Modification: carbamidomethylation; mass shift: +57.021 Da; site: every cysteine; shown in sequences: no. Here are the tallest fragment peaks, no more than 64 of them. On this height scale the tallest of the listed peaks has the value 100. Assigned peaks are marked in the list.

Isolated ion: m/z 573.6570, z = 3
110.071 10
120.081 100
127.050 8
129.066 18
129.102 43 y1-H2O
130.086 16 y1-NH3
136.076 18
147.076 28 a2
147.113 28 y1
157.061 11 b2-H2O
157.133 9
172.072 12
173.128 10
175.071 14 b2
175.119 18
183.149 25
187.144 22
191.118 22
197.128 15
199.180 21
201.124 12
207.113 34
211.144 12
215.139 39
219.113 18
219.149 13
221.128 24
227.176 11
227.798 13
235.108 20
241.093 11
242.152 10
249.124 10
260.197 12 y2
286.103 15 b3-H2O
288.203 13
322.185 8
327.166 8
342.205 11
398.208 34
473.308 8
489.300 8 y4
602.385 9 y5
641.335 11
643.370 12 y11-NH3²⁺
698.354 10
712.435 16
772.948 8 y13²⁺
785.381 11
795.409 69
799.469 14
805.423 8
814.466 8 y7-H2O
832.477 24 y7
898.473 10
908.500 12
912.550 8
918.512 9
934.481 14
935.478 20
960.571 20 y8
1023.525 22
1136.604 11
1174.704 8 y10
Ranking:
* SSELQTIKTELTQIK (99%)
Mods: none | Elemental formula: C74H131N19O27 | Share of listed intensity explained: 23% | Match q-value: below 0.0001 | Precursor neutral mass: 1717.949 Da

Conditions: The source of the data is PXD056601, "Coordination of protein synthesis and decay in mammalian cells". The material is from Mus musculus. Protein cleavage by trypsin. Acquired on Orbitrap Exploris 480 with HCD.